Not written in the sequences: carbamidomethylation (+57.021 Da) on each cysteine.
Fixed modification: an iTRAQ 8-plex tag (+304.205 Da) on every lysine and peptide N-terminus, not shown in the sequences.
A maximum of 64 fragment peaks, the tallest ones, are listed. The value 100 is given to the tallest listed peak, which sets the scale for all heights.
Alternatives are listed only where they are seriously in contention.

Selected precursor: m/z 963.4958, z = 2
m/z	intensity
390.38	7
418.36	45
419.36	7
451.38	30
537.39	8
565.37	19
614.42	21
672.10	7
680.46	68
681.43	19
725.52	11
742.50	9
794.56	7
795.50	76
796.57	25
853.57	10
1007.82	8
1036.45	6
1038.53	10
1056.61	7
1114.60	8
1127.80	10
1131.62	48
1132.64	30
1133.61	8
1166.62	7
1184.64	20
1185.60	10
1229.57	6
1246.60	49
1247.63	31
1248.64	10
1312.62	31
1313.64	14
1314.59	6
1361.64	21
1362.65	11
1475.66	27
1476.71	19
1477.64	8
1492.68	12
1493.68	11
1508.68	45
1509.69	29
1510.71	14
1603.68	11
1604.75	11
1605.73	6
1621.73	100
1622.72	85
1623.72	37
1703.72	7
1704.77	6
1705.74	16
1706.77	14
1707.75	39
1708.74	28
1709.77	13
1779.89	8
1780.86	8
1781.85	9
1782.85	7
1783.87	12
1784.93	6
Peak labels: {"b4": 795.50, "b3": 680.46, "y7": 1246.60, "y6": 1131.62, "y9": 1508.68, "b1": 418.36, "b8": 1312.62, "y7 iso1": 1247.63, "y6 iso1": 1132.64, "y1": 451.38, "y9 iso1": 1509.69, "b9": 1475.66, "b4 iso1": 796.57, "y8": 1361.64, "y2": 614.42, "b7": 1184.64, "b2": 565.37, "b3 iso1": 681.43, "b9 iso1": 1476.71, "b8 iso1": 1313.64, "y8 iso1": 1362.65, "y3-17": 725.52, "y4-17": 853.57, "b6-18": 1038.53, "b7 iso1": 1185.60, "y3": 742.50, "a2": 537.39, "y6-17": 1114.60, "a1": 390.38, "b7-18": 1166.62, "b1 iso1": 419.36, "b6": 1056.61, "y7-17": 1229.57}
Possible identities:
* LFDDCTQQYK - almost certain
PTMs: only the fixed ones
Chemical formula: C71[13C]14H132N20[15N]2O26S
Mass error: -2.3 ppm
Intensity explained: 59%
Protein: Serine/threonine-protein phosphatase 2A 56 kDa regulatory subunit (Ppp2r5d, A0A8I6A6K6)
Protein positions: 549-558

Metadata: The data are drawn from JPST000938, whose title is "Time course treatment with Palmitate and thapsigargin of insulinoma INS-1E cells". Material from Rattus rattus was analysed. Proteolysis was carried out with trypsin. Measured on LTQ Orbitrap Velos (CID). MS2 resolution: low (0.5 m/z tolerance).